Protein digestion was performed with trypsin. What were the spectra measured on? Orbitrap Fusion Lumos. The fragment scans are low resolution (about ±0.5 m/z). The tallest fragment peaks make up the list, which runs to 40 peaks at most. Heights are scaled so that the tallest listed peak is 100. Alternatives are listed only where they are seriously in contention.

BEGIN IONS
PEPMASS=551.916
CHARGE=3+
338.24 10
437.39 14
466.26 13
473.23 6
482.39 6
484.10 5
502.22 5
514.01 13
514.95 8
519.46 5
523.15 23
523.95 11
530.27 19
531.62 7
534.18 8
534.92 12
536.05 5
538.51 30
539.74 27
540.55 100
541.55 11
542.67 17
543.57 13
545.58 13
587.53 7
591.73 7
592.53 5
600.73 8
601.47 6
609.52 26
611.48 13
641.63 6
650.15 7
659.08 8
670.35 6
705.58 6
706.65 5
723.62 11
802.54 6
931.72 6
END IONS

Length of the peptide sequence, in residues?
14 amino acid residues.

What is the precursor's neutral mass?
1652.726 Da, from (m/z − 1.00728) × 3.

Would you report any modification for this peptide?
No.

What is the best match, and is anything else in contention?
#1 KEEDEGNENATVYR, 99%

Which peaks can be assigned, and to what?
y2: 338.24
y3: 437.39
b8^2+: 466.26
y8^2+: 484.10
b4: 502.22
y4: 538.51
y5 or b11^2+: 609.52
b12^2+: 659.08
b6-H2O: 670.35
y6-H2O: 705.58
y6: 723.62
b7: 802.54

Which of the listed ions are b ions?
b4, b7, b8 and b12.